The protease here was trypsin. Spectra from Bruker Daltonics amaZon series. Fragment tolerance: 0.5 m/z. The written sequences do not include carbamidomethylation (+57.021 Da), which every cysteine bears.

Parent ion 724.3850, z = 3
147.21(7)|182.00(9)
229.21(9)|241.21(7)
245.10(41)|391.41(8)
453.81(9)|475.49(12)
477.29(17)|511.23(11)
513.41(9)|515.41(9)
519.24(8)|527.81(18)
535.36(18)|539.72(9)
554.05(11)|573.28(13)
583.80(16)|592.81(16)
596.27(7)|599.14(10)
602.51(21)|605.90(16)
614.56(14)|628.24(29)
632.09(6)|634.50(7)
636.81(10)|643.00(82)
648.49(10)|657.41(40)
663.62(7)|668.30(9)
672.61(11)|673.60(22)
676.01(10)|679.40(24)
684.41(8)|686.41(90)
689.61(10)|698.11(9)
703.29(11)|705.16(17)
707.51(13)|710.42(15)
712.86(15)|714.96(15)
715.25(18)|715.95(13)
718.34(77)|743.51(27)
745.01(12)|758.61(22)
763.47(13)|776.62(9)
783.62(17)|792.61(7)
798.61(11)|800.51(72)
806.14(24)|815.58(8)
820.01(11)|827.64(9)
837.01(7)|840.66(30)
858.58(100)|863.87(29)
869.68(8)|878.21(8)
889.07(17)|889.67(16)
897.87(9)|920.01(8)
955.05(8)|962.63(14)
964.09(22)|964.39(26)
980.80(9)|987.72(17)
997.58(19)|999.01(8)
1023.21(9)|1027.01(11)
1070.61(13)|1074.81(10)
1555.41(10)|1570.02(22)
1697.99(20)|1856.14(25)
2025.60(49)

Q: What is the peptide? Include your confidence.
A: DEAEKIKEQLEGAGAQVEVK
Confidence: almost certain, 99%

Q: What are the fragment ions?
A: {"y(1)": 147.21, "y(5)": 602.51, "y(6)": 673.60, "y(9)": 858.58, "y(10)": 987.72, "y(13)^2": 679.40, "y(14)^2": 743.51, "y(17)": 1856.14, "y(18)^2": 964.39, "b(2)": 245.10, "b(5)": 573.28, "b(6)": 686.41, "b(10)^2": 592.81, "b(11)^2": 657.41, "b(15)": 1570.02, "b(16)": 1697.99, "b(18)^3": 643.00, "b(19)^3": 676.01, "y(8)-H2O": 783.62, "b(11)-H2O^2": 648.49, "b(15)-H2O^2": 776.62, "b(16)-H2O^2 or y(9)-H2O": 840.66, "prec-H2O^3": 718.34}

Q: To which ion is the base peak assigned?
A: Assignment for m/z 858.58: y(9), i.e. the last 9 residues (GAGAQVEVK), charge 1+.

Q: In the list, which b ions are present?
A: b2, b5, b6, b10, b11, b15, b16, b18 and b19.

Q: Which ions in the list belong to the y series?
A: y1, y5, y6, y9, y10, y13, y14, y17 and y18.